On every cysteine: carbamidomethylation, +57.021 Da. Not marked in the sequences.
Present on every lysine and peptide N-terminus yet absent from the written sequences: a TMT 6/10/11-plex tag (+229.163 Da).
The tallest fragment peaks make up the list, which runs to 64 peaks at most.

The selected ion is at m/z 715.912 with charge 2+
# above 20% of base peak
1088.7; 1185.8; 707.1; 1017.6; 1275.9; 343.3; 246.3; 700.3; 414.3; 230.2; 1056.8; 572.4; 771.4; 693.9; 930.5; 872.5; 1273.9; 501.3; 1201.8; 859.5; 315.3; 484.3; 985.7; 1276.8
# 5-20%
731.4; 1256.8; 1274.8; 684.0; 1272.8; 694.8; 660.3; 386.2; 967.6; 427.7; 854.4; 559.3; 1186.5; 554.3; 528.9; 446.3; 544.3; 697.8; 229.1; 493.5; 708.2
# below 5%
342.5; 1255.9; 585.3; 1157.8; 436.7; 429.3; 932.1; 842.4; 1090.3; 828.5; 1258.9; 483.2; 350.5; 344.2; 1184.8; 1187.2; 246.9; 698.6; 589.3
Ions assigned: 229.1 is y(2)-NH3; 246.3 is y(2); 315.3 is a(1); 343.3 is b(1); 386.2 is a(2); 414.3 is b(2); 429.3 is y(4)-NH3; 446.3 is y(4); 483.2 is b(3)-H2O; 484.3 is b(3)-NH3; 501.3 is b(3); 544.3 is a(4); 554.3 is b(4)-H2O; 559.3 is y(5); 572.4 is b(4); 660.3 is y(6); 700.3 is b(5); 707.1 is precursor-H2O²⁺; 731.4 is y(7); 771.4 is b(6); 842.4 is y(8)-NH3; 854.4 is b(7)-H2O; 859.5 is y(8); 872.5 is b(7); 930.5 is y(9); 967.6 is b(8)-H2O; 985.7 is b(8); 1017.6 is y(10); 1056.8 is b(9); 1088.7 is y(11); 1157.8 is a(10); 1185.8 is b(10); 1256.8 is b(11)
Best candidate: LASAQATLAEAR
Confidence in the match: 0.99
Other candidates: n/a
Modified residues: only the fixed ones; Molecular formula: C58[13C]4H108N17[15N]O20; Monoisotopic mass: 1429.8092 Da; Backbone bonds with an ion: 11 of 11; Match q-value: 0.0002; Protein's organism: Paratrimastix pyriformis; Order not fixed by the main ion series: none

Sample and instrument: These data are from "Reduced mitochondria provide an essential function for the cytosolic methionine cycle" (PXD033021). Organism: Paratrimastix pyriformis. Sample details: material: cells; tmt channels: differential centrifugation subcellular fractions (LOPIT). The enzyme used for digestion was trypsin. Mass spectrometer: Orbitrap Fusion. Fragmentation method: CID. MS2 resolution: low (0.5 m/z tolerance).